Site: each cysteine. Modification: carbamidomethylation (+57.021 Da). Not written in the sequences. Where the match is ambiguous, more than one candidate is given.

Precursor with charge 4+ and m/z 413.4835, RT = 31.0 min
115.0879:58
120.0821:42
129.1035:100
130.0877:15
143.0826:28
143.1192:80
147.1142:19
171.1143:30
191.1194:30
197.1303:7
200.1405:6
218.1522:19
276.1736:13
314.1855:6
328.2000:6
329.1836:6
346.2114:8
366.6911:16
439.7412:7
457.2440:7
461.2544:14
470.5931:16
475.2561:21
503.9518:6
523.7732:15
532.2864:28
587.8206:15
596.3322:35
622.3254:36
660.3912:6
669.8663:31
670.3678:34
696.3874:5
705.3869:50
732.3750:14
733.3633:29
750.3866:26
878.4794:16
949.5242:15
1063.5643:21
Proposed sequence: AAVAFKNAKQFEQAK
Conf.: almost certain
Other possibilities: n/a
PTMs: none
Intensity explained: 95%
Species: Homo sapiens
Neutral mass: 1649.905 Da
Fragment matches:
115.0879:58 = a2
120.0821:42 = immonium F
129.1035:100 = y1-H2O
130.0877:15 = y1-NH3
143.0826:28 = b2
143.1192:80 = AV-CO internal
147.1142:19 = y1
171.1143:30 = AV internal
191.1194:30 = unassigned
197.1303:7 = unassigned
200.1405:6 = y2-H2O
218.1522:19 = y2
276.1736:13 = FK internal
314.1855:6 = KNA internal
328.2000:6 = y3-H2O
329.1836:6 = y3-NH3
346.2114:8 = y3
366.6911:16 = y6-H2O 2+
439.7412:7 = y7 2+
457.2440:7 = y4-H2O
461.2544:14 = AFKN internal
470.5931:16 = y12 3+
475.2561:21 = y4
503.9518:6 = unassigned
523.7732:15 = y9-NH3 2+
532.2864:28 = y9 2+
587.8206:15 = y10-NH3 2+
596.3322:35 = y10 2+
622.3254:36 = y5
660.3912:6 = unassigned
669.8663:31 = y11 2+
670.3678:34 = y11 2+ isotope
696.3874:5 = y12-H2O 2+
705.3869:50 = y12 2+
732.3750:14 = y6-H2O
733.3633:29 = y6-NH3
750.3866:26 = y6
878.4794:16 = y7
949.5242:15 = y8
1063.5643:21 = y9

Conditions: The biological source of the sample is Homo sapiens. Proteolysis: trypsin. Fragmentation was carried out by HCD.